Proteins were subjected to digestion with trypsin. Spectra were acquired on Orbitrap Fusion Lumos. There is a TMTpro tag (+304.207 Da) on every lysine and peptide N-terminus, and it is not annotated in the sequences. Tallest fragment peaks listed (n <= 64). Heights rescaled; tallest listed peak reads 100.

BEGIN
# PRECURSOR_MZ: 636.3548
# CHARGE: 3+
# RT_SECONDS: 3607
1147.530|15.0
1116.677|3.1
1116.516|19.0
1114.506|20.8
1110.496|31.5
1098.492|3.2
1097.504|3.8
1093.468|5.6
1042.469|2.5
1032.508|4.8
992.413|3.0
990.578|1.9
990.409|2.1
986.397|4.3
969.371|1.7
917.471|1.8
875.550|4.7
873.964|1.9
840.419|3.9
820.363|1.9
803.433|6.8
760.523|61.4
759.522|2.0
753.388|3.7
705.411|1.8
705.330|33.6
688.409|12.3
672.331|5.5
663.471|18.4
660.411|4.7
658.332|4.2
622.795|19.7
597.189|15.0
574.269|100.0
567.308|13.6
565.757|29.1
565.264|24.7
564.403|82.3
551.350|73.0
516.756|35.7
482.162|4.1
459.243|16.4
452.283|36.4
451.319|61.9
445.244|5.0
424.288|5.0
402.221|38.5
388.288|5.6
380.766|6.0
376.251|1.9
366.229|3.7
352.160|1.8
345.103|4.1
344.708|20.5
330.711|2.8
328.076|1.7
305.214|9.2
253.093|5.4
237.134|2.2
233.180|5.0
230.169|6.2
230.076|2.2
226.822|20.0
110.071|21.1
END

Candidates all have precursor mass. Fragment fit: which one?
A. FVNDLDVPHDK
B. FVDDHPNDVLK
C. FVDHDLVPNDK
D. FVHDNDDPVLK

Select D (FVHDNDDPVLK). b and y ions matched to peaks: 3 for A, 7 for B, 5 for C and 21 for D.

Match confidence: confident, 99%
Marked peaks: 451.32 (y1) | 564.40 (y2) | 663.47 (y3) | 760.52 (y4) | 380.77 (y4++) | 875.55 (y5) | 990.58 (y6) | 452.28 (b1) | 551.35 (b2) | 688.41 (b3) | 344.71 (b3++) | 803.43 (b4) | 402.22 (b4++) | 917.47 (b5) | 459.24 (b5++) | 1032.51 (b6) | 516.76 (b6++) | 1147.53 (b7) | 574.27 (b7++) | 622.80 (b8++) | 672.33 (b9++) | 565.26 (b7-H2O++) | 565.76 (b7-NH3++) | 424.29 (a1) | 660.41 (a3) | 230.08 (internal-DN) | 237.13 (internal-VH) | 253.09 (internal-HD) | 345.10 (internal-DND) | 352.16 (internal-VHD) | 482.16 (internal-HDND) | 110.07 (imm. H) | 305.21 (intact tag)